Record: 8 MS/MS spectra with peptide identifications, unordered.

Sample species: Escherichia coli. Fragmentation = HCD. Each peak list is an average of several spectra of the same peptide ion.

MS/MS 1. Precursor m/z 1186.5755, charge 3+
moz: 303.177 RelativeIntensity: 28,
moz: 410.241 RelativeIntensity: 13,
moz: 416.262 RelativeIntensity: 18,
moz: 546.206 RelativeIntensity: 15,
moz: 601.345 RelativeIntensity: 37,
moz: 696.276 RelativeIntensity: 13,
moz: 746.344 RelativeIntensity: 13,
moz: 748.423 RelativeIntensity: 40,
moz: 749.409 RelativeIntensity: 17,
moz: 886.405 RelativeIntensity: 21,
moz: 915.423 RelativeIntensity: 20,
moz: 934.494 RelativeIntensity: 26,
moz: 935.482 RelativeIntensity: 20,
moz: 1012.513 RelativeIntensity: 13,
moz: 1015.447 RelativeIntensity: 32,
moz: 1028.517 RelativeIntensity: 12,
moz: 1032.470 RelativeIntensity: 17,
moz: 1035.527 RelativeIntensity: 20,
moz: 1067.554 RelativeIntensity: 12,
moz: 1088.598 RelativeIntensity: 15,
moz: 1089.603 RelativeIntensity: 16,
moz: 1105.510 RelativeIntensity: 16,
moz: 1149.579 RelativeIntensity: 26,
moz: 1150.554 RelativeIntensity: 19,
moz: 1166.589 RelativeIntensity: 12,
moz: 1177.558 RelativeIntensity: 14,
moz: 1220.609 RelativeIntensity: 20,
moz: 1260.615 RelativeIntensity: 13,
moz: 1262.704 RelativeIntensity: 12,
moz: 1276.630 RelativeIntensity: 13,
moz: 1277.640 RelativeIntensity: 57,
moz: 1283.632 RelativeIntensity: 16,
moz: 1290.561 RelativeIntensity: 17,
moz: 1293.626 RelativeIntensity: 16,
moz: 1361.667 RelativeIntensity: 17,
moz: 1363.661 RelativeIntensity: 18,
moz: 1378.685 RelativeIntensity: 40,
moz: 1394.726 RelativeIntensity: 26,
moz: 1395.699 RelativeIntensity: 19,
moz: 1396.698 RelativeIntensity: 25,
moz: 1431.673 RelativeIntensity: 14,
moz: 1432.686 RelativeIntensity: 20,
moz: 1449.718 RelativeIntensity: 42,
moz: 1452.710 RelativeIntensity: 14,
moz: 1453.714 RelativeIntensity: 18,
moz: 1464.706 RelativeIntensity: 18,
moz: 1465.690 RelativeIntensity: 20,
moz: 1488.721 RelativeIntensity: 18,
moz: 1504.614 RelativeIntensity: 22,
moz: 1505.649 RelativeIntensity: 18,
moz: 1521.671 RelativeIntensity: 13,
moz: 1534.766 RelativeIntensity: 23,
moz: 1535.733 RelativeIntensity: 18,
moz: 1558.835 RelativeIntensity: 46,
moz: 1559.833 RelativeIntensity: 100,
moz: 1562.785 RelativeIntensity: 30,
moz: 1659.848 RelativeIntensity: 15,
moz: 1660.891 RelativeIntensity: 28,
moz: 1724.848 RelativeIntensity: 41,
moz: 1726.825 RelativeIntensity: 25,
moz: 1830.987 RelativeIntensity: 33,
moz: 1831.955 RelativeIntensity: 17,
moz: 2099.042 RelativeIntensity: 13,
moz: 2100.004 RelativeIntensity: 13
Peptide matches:
- EFGM(ox)TAIAN(deam)GISLHGGFLPYTSTFLMFVEYAR: very likely
Modifications: oxidation on M4 and deamidation on N9 | Elemental formula: C165H241N37O47S2 | Protein match: Transketolase 1 (tktA, P27302) | Position in protein: 411-442
Peaks accounted for: 915.423 y7 | 1028.517 y8 | 1276.630 y10 | 1363.661 y11 | 1464.706 y12 | 1724.848 y14 | 2099.042 y18 | 1396.698 y25 2+ | 1488.721 y27 2+ | 1012.513 y17-H2O 2+ | 1166.589 y20-NH3 2+ | 1105.510 b11-NH3 | 1378.685 b26-H2O 2+ | 1452.710 b27-NH3 2+ | 1465.690 y12 iso1

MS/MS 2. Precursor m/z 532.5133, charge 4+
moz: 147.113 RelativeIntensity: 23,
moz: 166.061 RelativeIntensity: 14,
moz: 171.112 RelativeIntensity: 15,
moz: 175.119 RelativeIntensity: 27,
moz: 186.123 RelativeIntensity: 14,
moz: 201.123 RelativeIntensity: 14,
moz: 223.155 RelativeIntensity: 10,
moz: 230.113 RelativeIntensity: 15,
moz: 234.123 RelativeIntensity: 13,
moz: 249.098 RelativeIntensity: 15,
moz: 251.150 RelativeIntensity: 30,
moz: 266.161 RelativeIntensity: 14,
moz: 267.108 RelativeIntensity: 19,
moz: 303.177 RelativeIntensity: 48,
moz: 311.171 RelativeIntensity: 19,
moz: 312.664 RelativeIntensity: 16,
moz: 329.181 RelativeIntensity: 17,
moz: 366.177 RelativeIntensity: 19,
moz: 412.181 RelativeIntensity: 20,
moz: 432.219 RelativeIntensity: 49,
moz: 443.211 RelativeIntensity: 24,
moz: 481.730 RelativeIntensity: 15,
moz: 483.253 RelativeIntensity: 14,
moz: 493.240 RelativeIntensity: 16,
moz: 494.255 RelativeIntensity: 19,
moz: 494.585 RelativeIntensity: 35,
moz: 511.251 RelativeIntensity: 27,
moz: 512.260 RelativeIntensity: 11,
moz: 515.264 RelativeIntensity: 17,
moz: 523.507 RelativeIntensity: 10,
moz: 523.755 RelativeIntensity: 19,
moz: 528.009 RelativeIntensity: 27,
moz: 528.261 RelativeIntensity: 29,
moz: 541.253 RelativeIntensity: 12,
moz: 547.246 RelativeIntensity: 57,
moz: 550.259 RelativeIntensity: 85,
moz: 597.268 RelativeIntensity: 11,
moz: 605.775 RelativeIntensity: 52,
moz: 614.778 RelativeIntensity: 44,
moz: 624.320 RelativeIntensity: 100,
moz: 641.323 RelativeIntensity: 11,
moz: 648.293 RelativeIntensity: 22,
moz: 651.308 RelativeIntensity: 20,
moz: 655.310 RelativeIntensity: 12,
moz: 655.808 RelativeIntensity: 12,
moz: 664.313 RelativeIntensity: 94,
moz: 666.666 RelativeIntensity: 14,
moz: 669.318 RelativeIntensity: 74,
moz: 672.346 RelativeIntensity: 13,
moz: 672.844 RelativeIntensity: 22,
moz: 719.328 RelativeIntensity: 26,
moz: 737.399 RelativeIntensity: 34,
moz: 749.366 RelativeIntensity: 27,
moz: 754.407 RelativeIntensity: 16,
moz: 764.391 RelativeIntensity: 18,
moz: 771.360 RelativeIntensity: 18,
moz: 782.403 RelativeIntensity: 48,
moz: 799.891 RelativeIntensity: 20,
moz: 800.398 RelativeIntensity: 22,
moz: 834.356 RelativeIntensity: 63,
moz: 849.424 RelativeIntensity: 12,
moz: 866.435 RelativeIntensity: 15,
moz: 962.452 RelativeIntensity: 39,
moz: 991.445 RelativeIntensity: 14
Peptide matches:
- EN(deam)GKVTGIVEHKDATDEQR: near certain
Modifications: deamidation on N2 | Elemental formula: C87H143N27O35 | Protein match: Bifunctional protein GlmU (glmU, P0ACC7) | Position in protein: 145-163
Peaks accounted for: 175.119 y1 | 303.177 y2 | 432.219 y3 | 547.246 y4 | 648.293 y5 | 719.328 y6 | 834.356 y7 | 962.452 y8 | 481.730 y8 2+ | 550.259 y9 2+ | 614.778 y10 2+ | 664.313 y11 2+ | 443.211 y11 3+ | 749.366 y13 2+ | 799.891 y14 2+ | 849.424 y15 2+ | 666.666 y18 3+ | 541.253 y9-H2O 2+ | 605.775 y10-H2O 2+ | 655.310 y11-H2O 2+ | 412.181 b4-H2O | 511.251 b5-H2O | 669.318 b7-H2O | 782.403 b8-H2O | 528.009 p-H2O 4+ | 528.261 p-NH3 4+ | 171.112 int(GI) | 186.123 int(GK) | 201.123 int(VT) | 249.098 int(EH-H2O) | 266.161 int(HK) | 267.108 int(EH) | 366.177 int(VEH) | 512.260 b5-H2O iso1 | 655.808 y11-H2O 2+ iso1 | 800.398 y14 2+ iso1

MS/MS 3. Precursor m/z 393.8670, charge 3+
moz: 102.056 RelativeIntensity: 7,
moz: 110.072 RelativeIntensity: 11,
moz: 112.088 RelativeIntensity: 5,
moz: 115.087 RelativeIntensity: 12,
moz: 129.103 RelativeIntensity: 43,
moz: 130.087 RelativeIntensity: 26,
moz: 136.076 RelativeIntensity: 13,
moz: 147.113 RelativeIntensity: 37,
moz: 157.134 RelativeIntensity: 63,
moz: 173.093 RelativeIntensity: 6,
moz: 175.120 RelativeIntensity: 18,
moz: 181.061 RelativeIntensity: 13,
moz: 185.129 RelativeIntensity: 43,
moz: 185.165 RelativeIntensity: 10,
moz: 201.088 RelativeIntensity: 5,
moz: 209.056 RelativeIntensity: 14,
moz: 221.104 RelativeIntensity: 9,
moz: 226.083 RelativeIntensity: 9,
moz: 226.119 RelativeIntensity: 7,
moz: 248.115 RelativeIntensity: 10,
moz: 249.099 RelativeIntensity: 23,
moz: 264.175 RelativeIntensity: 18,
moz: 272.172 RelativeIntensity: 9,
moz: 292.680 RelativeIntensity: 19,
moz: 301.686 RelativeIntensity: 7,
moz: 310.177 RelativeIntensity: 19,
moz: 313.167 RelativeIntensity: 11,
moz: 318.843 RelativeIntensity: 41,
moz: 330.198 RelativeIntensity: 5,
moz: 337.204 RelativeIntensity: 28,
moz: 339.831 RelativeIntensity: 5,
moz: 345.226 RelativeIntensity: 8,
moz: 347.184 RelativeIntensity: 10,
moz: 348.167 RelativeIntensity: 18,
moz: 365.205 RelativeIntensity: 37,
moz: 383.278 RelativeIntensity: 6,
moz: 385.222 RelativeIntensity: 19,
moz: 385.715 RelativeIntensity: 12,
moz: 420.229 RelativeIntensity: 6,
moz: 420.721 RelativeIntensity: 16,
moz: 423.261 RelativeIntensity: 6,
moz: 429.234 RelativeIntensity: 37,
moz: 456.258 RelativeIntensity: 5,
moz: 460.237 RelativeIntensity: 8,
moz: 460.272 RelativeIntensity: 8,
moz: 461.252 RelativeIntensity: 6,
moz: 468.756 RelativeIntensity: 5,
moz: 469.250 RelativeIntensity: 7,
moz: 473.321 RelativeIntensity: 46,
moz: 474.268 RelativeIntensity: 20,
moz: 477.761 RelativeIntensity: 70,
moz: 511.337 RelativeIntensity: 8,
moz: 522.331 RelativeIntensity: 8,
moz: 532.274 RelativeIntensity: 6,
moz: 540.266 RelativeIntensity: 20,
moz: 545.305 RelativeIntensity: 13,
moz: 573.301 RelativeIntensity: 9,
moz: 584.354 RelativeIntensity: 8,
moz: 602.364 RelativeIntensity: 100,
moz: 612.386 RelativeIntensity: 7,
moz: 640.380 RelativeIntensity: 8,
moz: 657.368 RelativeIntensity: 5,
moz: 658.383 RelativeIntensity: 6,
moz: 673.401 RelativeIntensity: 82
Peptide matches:
- E(pyro)NPQSDRVPR: near certain
Modifications: cyclisation to pyroglutamate on E1 | Elemental formula: C48H78N18O17
Peaks accounted for: 175.120 y1 | 272.172 y2 | 264.175 y4 2+ | 365.205 y6 2+ | 429.234 y7 2+ | 477.761 y8 2+ | 318.843 y8 3+ | 226.083 b2 | 420.229 y7-H2O 2+ | 420.721 y7-NH3 2+ | 468.756 y8-H2O 2+ | 469.250 y8-NH3 2+ | 209.056 b2-NH3 | 112.088 imm. R-NH3

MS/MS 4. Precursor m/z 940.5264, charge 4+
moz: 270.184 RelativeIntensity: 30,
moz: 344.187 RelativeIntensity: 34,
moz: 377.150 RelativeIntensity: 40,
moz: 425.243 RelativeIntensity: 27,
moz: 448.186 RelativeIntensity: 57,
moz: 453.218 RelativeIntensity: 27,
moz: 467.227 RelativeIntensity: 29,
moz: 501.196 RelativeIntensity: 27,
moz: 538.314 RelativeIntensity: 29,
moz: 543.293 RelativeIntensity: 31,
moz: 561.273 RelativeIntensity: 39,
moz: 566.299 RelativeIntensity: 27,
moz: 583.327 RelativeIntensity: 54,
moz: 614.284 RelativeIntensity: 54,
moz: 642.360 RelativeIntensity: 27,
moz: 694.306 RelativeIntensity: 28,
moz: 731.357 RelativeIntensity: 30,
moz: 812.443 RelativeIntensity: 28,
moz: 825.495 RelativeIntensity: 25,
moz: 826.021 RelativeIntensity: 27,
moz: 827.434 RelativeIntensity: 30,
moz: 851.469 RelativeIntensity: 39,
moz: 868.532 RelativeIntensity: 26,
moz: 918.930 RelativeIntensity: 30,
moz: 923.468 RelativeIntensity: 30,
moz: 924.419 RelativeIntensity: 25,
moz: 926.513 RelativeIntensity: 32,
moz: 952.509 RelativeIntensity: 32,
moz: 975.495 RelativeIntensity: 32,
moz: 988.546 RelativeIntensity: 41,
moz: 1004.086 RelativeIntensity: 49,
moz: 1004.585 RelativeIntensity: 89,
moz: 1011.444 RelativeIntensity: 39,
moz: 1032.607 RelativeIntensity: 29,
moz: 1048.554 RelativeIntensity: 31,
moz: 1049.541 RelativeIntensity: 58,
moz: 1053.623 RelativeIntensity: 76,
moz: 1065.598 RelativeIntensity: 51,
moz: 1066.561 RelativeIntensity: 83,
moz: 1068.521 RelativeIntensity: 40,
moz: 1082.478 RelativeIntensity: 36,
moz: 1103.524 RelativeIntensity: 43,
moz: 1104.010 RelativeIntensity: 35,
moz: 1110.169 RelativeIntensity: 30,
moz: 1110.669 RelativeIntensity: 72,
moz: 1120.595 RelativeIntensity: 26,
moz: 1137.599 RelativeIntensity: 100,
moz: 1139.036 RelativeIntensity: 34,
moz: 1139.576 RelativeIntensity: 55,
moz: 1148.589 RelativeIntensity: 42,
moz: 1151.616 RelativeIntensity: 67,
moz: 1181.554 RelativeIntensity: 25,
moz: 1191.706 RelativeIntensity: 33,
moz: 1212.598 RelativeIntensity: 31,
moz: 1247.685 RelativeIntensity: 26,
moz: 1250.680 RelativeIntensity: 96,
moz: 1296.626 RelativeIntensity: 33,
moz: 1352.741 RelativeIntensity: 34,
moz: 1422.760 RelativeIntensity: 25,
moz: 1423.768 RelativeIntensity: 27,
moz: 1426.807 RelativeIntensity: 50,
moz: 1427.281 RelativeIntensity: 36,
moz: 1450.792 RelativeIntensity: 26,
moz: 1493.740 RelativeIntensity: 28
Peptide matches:
- E(pyro)MLPIVDKPMIQYIVDEIVAAGIKEILLVTHASK: very likely
Modifications: cyclisation to pyroglutamate on E1 | Elemental formula: C173H288N40O48S2 | Protein match: UTP--glucose-1-phosphate uridylyltransferase (galF, P0AAB6) | Position in protein: 27-60
Peaks accounted for: 543.293 y5 | 642.360 y6 | 868.532 y8 | 1110.669 y10 | 825.495 y16 2+ | 1004.086 y19 2+ | 1053.623 y20 2+ | 1110.169 y21 2+ | 1191.706 y22 2+ | 453.218 b4 | 566.299 b5 | 827.434 b14 2+ | 988.546 b9-NH3 | 538.314 a5 | 425.243 int(PIVD) | 1004.585 y19 2+ iso1

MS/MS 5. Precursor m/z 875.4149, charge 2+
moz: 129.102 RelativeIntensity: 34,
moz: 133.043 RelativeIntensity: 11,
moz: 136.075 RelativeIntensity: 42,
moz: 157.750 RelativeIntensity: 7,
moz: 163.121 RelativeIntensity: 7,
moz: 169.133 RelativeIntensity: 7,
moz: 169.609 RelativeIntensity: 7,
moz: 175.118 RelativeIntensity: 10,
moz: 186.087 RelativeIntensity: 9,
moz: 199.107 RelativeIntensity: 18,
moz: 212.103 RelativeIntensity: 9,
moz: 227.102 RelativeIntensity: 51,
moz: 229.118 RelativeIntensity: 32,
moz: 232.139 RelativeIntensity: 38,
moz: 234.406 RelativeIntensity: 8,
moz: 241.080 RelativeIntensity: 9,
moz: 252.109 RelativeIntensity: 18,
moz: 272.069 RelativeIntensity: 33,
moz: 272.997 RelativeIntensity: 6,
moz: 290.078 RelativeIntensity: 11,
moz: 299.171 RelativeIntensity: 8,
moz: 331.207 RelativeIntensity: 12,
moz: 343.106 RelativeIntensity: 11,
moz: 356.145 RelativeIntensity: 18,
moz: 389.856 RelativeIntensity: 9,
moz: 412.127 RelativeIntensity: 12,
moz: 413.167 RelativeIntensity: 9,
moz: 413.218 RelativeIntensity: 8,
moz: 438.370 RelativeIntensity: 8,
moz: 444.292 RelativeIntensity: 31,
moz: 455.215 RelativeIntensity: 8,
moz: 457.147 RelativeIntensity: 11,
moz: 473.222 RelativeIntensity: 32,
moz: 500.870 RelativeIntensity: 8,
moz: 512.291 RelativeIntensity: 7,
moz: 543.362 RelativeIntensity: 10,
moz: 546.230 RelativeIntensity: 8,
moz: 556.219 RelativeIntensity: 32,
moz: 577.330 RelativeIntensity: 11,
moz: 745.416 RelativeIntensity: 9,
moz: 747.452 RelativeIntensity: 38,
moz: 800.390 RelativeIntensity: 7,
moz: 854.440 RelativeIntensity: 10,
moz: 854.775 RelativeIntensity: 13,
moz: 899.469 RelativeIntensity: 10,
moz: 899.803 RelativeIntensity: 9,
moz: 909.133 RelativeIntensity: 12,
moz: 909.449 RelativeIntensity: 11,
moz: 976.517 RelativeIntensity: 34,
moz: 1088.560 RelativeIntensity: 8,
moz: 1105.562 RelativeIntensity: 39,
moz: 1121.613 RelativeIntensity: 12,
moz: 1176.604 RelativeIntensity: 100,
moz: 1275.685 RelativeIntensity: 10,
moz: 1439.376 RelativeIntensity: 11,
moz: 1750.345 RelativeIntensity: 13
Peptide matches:
- EC(cam)ANVAENN(deam)GFVLVGR: very likely
Modifications: carbamidomethylation on C2 and deamidation on N9 | Elemental formula: C73H116N22O26S | Protein match: Uncharacterized protein YffR (yffR, P76549) | Position in protein: 109-124
Peaks accounted for: 175.118 y1 | 232.139 y2 | 331.207 y3 | 444.292 y4 | 543.362 y5 | 747.452 y7 | 976.517 y9 | 1105.562 y10 | 1176.604 y11 | 1275.685 y12 | 290.078 b2 | 272.069 b2-H2O | 343.106 b3-H2O | 457.147 b4-H2O | 556.219 b5-H2O | 186.087 int(AN) | 133.043 imm. C(cam)

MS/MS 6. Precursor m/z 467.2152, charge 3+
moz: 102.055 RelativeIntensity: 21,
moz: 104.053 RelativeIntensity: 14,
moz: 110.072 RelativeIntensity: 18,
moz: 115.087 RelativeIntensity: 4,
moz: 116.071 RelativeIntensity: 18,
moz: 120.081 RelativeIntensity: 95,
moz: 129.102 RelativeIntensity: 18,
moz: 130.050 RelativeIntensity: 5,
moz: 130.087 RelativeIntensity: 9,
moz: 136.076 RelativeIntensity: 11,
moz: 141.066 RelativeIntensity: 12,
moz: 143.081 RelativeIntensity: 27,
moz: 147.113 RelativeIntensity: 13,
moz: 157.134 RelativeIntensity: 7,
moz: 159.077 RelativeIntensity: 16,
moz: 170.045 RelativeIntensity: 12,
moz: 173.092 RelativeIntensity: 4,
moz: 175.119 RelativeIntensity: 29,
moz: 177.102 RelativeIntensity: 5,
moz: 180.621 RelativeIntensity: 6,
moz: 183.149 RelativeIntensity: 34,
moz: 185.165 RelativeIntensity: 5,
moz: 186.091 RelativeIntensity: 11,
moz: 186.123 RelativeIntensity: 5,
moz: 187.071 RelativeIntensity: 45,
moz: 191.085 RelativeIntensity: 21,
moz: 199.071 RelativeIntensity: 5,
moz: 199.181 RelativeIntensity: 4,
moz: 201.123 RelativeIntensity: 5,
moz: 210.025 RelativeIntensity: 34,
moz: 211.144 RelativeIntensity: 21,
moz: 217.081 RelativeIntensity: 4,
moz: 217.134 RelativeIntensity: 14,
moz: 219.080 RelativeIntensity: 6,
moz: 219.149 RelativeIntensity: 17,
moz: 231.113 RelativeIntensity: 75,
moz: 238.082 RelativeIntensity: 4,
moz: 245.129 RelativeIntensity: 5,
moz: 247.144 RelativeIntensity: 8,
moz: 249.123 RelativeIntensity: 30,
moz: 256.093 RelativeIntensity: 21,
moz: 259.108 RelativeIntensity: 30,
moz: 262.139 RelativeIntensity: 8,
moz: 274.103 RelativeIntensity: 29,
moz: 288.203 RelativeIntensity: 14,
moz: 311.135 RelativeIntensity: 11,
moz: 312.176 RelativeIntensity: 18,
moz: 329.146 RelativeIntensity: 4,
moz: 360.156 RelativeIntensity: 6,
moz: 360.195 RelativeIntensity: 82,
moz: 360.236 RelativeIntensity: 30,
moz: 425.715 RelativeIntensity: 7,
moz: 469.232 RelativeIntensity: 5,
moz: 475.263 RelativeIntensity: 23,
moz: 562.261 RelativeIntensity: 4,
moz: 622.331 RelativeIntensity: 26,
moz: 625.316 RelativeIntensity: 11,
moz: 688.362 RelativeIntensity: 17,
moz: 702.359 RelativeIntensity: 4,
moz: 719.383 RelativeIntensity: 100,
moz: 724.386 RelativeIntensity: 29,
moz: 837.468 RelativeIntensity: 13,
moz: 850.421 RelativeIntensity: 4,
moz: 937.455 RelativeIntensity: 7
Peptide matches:
- EFGESMPFDGKR: near certain
Modifications: none | Elemental formula: C61H90N16O20S | Protein match: Uncharacterized protein YbaA (ybaA, P0AAQ6) | Position in protein: 94-105
Peaks accounted for: 175.119 y1 | 360.236 y3 | 180.621 y3 2+ | 475.263 y4 | 622.331 y5 | 719.383 y6 | 360.195 y6 2+ | 850.421 y7 | 425.715 y7 2+ | 937.455 y8 | 469.232 y8 2+ | 562.261 y10 2+ | 702.359 y6-NH3 | 259.108 b2-H2O | 102.055 a1 | 249.123 a2 | 159.077 int(GE-CO) | 186.123 int(GK) | 187.071 int(GE) | 191.085 int(SM-CO) | 199.071 int(ES-H2O) | 217.081 int(ES) | 217.134 int(PF-CO) | 219.080 int(SM) | 245.129 int(PF) | 256.093 int(GES-H2O) | 274.103 int(GES) | 360.156 int(PFD) | 104.053 imm. M | 120.081 imm. F

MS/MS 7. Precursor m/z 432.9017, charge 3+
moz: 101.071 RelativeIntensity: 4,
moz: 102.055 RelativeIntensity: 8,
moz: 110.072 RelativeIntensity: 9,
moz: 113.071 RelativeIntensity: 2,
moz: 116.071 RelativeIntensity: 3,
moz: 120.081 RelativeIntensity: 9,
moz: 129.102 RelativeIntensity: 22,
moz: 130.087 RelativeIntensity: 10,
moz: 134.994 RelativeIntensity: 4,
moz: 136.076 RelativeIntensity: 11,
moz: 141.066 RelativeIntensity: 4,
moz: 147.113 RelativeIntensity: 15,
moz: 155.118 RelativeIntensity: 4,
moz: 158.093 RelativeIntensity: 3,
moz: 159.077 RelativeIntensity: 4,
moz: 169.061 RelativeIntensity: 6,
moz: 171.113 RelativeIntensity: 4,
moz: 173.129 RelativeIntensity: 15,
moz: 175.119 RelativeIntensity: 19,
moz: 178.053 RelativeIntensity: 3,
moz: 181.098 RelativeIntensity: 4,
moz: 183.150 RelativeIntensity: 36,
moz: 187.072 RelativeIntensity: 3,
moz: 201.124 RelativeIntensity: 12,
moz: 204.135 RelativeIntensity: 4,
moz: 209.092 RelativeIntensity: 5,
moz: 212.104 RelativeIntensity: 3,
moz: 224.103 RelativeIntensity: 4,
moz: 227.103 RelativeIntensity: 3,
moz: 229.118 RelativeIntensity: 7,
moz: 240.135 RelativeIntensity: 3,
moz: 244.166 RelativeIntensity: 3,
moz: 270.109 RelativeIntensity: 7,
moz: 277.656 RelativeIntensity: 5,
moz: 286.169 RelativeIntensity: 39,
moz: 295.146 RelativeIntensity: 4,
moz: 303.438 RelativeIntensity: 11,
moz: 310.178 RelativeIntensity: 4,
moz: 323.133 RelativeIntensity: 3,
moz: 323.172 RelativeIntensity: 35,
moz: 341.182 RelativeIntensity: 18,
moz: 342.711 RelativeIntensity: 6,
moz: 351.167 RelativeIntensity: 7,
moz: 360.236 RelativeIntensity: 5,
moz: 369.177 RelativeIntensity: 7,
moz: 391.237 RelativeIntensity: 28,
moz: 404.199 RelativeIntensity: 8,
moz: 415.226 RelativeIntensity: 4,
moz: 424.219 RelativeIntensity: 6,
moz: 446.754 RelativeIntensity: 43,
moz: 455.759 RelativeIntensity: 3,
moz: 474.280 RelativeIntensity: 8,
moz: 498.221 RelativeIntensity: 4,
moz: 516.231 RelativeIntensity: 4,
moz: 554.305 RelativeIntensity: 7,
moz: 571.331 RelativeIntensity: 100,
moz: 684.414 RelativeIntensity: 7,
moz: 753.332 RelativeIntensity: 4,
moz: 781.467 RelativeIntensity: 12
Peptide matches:
- EGTVEPLPNGKR: near certain
Modifications: none | Elemental formula: C55H93N17O19 | Protein match: Ferrichrome outer membrane transporter/phage receptor (fhuA, P06971) | Position in protein: 283-294
Peaks accounted for: 175.119 y1 | 360.236 y3 | 474.280 y4 | 571.331 y5 | 286.169 y5 2+ | 684.414 y6 | 342.711 y6 2+ | 781.467 y7 | 391.237 y7 2+ | 455.759 y8 2+ | 187.072 b2 | 516.231 b5 | 158.093 y1-NH3 | 554.305 y5-NH3 | 277.656 y5-NH3 2+ | 446.754 y8-H2O 2+ | 169.061 b2-H2O | 270.109 b3-H2O | 369.177 b4-H2O | 498.221 b5-H2O | 102.055 a1 | 159.077 a2 | 173.129 int(TV-CO) | 201.124 int(TV) | 209.092 int(EP-H2O) | 212.104 int(PN) | 227.103 int(EP) | 229.118 int(VE)

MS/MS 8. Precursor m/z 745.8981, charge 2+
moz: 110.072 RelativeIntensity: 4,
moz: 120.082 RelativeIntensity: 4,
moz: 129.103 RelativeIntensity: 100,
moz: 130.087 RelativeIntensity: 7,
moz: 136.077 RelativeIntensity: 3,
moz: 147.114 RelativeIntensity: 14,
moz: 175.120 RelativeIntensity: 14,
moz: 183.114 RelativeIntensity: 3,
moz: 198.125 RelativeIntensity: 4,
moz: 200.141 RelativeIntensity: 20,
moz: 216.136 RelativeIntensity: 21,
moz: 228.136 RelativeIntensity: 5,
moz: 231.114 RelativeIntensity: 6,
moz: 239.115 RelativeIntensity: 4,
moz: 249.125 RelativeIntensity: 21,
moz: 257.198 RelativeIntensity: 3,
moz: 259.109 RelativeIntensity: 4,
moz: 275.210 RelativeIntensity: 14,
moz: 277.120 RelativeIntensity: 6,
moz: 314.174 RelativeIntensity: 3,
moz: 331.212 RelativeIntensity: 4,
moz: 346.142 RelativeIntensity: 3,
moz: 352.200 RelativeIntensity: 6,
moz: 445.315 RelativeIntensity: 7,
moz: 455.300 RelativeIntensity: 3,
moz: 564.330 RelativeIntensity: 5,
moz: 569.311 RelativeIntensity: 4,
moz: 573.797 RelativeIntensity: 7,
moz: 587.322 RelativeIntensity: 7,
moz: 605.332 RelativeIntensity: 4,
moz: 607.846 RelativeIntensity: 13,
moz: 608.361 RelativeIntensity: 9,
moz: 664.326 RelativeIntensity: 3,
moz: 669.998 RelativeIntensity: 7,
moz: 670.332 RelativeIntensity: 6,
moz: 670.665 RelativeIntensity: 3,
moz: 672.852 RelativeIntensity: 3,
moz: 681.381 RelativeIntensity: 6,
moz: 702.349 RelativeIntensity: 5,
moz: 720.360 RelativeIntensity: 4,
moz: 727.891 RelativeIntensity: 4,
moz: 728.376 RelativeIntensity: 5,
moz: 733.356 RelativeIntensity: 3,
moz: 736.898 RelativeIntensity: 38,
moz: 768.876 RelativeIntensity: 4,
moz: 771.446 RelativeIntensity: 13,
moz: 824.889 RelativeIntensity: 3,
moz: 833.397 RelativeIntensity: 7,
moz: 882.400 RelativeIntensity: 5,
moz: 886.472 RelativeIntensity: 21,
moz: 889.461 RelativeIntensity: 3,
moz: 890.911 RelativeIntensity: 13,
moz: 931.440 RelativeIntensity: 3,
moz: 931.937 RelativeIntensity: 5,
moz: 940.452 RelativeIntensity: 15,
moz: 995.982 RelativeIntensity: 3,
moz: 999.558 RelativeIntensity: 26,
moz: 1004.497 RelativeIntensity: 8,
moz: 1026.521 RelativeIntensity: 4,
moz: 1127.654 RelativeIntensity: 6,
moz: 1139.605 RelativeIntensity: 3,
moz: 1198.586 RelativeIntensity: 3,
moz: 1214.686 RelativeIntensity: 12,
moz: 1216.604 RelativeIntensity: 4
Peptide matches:
- EFSKLDYYGLKK: near certain
Modifications: none | Elemental formula: C71H107N15O20 | Protein match: Catalase-peroxidase (katG, P13029) | Position in protein: 65-76
Peaks accounted for: 147.114 y1 | 275.210 y2 | 445.315 y4 | 771.446 y6 | 886.472 y7 | 999.558 y8 | 1127.654 y9 | 564.330 y9 2+ | 1214.686 y10 | 607.846 y10 2+ | 681.381 y11 2+ | 277.120 b2 | 605.332 b5 | 720.360 b6 | 1216.604 b10 | 672.852 b11 2+ | 129.103 y1-H2O | 130.087 y1-NH3 | 257.198 y2-H2O | 259.109 b2-H2O | 346.142 b3-H2O | 587.322 b5-H2O | 702.349 b6-H2O | 1198.586 b10-H2O | 249.125 a2 | 736.898 p-H2O 2+ | 198.125 int(SK-H2O) | 216.136 int(SK) | 120.082 imm. F | 136.077 imm. Y